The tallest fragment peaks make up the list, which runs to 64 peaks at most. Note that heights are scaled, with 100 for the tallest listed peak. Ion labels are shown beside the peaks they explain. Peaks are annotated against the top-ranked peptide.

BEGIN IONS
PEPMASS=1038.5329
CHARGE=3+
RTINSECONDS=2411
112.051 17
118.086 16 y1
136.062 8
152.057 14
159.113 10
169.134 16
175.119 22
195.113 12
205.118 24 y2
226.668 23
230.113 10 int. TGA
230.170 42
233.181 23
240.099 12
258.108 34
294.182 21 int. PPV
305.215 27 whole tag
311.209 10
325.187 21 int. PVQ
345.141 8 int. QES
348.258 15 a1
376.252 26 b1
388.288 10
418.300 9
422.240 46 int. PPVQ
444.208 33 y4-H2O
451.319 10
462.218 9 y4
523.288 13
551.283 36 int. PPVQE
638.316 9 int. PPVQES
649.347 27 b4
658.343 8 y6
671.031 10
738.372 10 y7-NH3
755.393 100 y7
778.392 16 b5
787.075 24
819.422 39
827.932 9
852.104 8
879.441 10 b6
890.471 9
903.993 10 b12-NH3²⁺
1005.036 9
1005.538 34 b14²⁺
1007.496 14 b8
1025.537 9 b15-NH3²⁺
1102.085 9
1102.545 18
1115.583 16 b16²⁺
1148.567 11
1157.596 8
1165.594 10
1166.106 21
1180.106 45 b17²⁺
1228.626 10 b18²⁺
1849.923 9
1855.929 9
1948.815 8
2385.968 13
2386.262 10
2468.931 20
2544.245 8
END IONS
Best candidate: [+304.2071]-ATGDETGAK[+304.2071]VERADGYEPPVQESV
Probability correct: 99%
Theoretical neutral mass: 3112.5810 Da
Share of listed intensity explained: 53%
Cleavages seen: 12 of 23
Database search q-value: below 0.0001
Protein match: Small ribosomal subunit protein eS1 (RPS3A, P61247)
Taxon: Homo sapiens
Precursor neutral mass: 3112.577 Da
Order not fixed by the main ion series: T2-D4, G7-A8, K9-D14, G15-Y16, P19-V20, Q21-E22

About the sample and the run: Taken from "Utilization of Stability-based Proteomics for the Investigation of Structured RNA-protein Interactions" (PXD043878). Sampled organism(s): Homo sapiens. Experimental condition: strain: LNCaP; material: nuclear lysate. The digestion used trypsin. Acquisition details: instrument Orbitrap Exploris 480, fragmentation HCD.